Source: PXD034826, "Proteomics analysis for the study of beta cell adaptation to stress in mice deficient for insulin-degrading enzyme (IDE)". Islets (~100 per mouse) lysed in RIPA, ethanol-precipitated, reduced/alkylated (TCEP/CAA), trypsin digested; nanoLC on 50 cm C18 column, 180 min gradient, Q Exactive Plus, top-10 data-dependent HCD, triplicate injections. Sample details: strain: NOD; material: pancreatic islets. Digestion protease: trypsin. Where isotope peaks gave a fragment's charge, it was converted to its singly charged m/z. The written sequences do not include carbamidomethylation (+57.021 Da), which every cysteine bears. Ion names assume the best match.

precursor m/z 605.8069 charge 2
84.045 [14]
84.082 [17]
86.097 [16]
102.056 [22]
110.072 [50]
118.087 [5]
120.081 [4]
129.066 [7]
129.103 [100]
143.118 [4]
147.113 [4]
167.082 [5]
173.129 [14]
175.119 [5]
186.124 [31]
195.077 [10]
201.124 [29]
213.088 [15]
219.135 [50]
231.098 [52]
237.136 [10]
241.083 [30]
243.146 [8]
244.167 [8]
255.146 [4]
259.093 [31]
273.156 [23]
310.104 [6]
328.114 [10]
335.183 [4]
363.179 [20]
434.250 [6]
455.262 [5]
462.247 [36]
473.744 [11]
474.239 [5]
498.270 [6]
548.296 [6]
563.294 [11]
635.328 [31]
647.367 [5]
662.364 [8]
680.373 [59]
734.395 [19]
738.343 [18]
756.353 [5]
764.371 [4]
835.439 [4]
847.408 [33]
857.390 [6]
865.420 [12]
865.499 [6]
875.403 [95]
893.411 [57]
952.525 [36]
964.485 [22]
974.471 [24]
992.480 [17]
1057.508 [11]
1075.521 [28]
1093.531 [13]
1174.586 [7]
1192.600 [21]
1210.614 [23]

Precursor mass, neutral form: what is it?
1209.599 Da. Working: subtract the proton mass 1.00728 from the m/z, then multiply by 2.

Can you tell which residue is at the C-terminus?
That is valine (V).

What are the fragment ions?
immonium E-H2O at 84.045, immonium K-NH3 at 84.082, a1 at 102.056, immonium H at 110.072, y1 at 118.087, int. GA at 129.066, int. GK at 186.124, y2-H2O at 201.124, y2 at 219.135, a2 at 231.098, int. HV at 237.136, b2-H2O at 241.083, int. SGK-H2O at 255.146, b2 at 259.093, int. SGK at 273.156, b3-H2O at 328.114, int. PGAH at 363.179, y4 at 455.262, int. PGAHV at 462.247, int. PGAHVT at 563.294, y7-H2O at 662.364, y7 at 680.373, b8-H2O at 738.343, b8 at 756.353, a9 at 865.420, y9 at 865.499, b9-H2O at 875.403, b9 at 893.411, y10 at 952.525, a10 at 964.485, b10-H2O at 974.471, b10 at 992.480, b11-H2O at 1075.521, b11 at 1093.531, parent at 1210.614

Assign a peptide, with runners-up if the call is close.
1) EESGKPGAHVTV: 0.99

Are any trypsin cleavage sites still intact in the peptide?
None were missed.